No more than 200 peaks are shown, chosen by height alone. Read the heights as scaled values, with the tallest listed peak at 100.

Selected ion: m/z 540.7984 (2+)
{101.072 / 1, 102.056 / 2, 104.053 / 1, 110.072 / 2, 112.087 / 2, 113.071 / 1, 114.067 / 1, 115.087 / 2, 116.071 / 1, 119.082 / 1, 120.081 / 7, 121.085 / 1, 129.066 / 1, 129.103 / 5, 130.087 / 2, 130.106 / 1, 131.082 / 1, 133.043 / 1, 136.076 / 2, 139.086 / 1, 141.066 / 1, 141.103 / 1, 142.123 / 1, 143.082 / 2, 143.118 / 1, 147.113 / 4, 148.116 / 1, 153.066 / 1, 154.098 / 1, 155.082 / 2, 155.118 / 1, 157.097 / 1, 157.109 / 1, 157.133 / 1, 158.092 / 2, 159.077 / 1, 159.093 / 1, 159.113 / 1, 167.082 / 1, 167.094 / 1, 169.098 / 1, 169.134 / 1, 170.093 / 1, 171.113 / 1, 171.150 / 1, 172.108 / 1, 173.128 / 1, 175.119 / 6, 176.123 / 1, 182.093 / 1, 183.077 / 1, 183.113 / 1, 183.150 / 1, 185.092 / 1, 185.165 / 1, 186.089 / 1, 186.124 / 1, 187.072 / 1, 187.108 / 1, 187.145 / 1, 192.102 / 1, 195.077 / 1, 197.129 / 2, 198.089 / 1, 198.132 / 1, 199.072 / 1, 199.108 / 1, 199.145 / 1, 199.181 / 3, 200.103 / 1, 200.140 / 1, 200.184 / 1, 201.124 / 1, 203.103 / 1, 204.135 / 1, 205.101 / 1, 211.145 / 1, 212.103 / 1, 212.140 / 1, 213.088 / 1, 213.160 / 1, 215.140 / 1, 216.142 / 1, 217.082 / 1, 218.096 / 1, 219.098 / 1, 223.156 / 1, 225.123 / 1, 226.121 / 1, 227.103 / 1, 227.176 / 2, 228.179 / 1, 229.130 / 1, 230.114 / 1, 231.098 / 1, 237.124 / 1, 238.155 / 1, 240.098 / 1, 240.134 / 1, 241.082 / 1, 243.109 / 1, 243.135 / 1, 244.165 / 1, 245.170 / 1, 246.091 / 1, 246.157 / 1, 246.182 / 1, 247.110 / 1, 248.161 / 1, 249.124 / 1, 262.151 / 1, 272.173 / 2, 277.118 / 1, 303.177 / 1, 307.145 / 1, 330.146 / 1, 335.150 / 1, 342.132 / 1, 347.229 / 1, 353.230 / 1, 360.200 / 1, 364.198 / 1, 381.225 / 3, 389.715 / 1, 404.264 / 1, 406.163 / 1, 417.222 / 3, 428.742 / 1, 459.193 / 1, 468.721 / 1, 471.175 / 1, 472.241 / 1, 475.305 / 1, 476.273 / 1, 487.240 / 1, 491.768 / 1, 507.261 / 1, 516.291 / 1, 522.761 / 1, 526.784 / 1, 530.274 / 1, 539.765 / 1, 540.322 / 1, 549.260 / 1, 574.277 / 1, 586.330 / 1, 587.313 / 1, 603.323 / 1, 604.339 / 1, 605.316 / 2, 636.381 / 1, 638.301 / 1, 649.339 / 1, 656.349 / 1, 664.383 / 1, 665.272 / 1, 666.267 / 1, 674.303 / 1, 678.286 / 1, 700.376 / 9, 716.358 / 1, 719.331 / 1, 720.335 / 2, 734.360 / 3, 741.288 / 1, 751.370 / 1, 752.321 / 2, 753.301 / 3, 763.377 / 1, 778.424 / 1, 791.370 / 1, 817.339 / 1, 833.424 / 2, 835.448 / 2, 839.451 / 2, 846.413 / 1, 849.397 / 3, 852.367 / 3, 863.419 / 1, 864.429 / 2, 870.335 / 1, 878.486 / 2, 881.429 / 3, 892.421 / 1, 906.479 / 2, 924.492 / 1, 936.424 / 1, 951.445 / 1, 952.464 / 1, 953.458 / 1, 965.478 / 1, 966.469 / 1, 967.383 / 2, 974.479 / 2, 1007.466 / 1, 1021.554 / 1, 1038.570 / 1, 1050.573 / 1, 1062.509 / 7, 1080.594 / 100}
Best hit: (-17.03)-QIRPSVGGGAR
Estimated probability: 90%
PTMs: cyclisation to pyroglutamate on the N-terminus
Precursor mass error: -1.2 ppm
Bond coverage: 9 of 10
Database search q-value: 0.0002
Stretches of unproven order: Q1-I2
Marked peaks: y1+ 175.12, y2+ 246.16, y3+ 303.18, y4+ 360.20, y5+ 417.22, y6+ 516.29, y7+ 603.32, y8+ 700.38, y9++ 428.74, b2+ 225.12, b3+ 381.23, b6+ 664.38, b8+ 778.42, b8++ 389.72, b9+ 835.45, b10+ 906.48, y1-H2O+ 157.11, y1-NH3+ 158.09, y2-NH3+ 229.13, y9-NH3+ 839.45, b3-NH3+ 364.20, a2+ 197.13, a3+ 353.23, a6+ 636.38, a10+ 878.49, prec+ 1080.59, immonium Q 101.07, immonium R-NH3 112.09, y1+ isotope 176.12, a2+ isotope 198.13

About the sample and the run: Organism of origin: Trypanosoma brucei. Sample conditions: material: cells; time: bloodstream form. Digestion of the proteins employed trypsin. Instrument used: Q Exactive. Processing: isotope clusters collapsed and converted to charge 1; other peaks left as measured.